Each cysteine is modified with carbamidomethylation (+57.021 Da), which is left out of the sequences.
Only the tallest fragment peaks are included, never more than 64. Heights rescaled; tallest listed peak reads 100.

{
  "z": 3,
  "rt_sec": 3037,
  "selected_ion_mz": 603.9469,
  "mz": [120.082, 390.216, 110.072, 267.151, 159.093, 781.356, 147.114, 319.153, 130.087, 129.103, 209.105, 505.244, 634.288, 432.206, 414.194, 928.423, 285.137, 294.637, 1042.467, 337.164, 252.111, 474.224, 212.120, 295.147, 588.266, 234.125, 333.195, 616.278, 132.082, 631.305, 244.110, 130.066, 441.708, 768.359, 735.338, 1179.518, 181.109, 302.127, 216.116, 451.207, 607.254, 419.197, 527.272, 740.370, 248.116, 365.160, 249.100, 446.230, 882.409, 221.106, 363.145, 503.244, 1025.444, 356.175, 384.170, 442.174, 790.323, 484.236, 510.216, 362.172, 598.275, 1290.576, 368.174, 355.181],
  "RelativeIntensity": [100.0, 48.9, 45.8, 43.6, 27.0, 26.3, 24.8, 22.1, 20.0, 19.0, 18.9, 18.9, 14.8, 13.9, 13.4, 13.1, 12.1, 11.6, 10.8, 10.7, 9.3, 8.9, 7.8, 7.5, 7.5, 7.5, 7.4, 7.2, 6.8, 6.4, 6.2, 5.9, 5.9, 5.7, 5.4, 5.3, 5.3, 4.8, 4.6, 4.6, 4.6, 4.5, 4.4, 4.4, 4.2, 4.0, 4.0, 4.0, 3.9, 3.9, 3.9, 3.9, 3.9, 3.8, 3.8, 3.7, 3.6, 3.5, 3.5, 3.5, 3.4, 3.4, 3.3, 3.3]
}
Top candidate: FFHAQHNFFQ(+0.98)DGWK
Assignment confidence: 0.99
Theoretical neutral mass: 1808.8059 Da | Mass error: +7.1 ppm | Intensity explained: 80% | Cleavages seen: 12 of 13 | Residues the ladder does not order: none
Labelled peaks: 147.114: y1+, 333.195: y2+, 390.216: y3+, 505.244: y4+, 634.288: y5+, 781.356: y6+, 928.423: y7+, 1042.467: y8+, 295.147: b2+, 432.206: b3+, 503.244: b4+, 631.305: b5+, 768.359: b6+, 882.409: b7+, 441.708: b7++, 129.103: y1-H2O+, 130.087: y1-NH3+, 616.278: y5-H2O+, 1025.444: y8-NH3+, 414.194: b3-H2O+, 267.151: a2+, 740.370: a6+, 598.275: precursor-NH3+++, 181.109: int. HA-CO, 209.105: int. HA, 216.116: int. GW-CO, 244.110: int. GW, 252.111: int. HN, 285.137: int. FH, 337.164: int. HAQ, 356.175: int. FHA, 451.207: int. AQHN, 474.224: int. HAQH, 484.236: int. FHAQ, 110.072: immonium H, 120.082: immonium F, 159.093: immonium W

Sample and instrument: organism=Homo sapiens. Digestion was done with trypsin. Spectra were acquired by HCD fragmentation.